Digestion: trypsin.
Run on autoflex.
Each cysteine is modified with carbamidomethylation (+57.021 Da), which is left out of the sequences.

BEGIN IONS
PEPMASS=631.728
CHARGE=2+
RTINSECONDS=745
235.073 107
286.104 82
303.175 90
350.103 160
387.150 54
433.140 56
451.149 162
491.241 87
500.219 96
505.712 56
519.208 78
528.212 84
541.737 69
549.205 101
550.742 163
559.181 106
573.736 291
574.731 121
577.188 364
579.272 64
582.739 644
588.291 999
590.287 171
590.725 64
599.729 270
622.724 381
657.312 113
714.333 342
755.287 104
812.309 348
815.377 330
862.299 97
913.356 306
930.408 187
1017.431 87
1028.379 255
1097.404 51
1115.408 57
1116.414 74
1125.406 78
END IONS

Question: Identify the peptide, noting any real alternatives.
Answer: M[Oxidation]SDTGS[Phospho]PGMQR 99%

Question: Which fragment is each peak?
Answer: {"b(2)": 235.073, "b(3)-CH4SO": 286.104, "y(2)": 303.175, "b(3)": 350.103, "b(4)-CH4SO": 387.150, "b(4)-H2O": 433.140, "b(4)": 451.149, "y(4)": 491.241, "y(10)-H2O(2+)": 549.205, "b(6)-H3PO4": 577.188, "prec-H3PO4(2+)": 582.739, "y(5)": 588.291, "prec-CH4SO(2+)": 599.729, "prec-H2O(2+)": 622.724, "y(6)-H3PO4": 657.312, "y(7)-H3PO4": 714.333, "y(6)": 755.287, "y(7)": 812.309, "y(8)-H3PO4": 815.377, "b(9)-H3PO4": 862.299, "y(8)": 913.356, "y(9)-H3PO4": 930.408, "y(10)-H3PO4": 1017.431, "y(9)": 1028.379, "y(10)-H2O": 1097.404, "y(10)": 1115.408, "y(10) iso1": 1116.414}

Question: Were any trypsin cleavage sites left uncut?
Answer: It has none.

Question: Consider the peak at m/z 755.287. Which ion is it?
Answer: The signal at m/z 755.287 corresponds to y(6), namely the last 6 residues (SPGMQR), charge 1+.

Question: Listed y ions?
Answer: y2, y4, y5, y6, y7, y8, y9 and y10.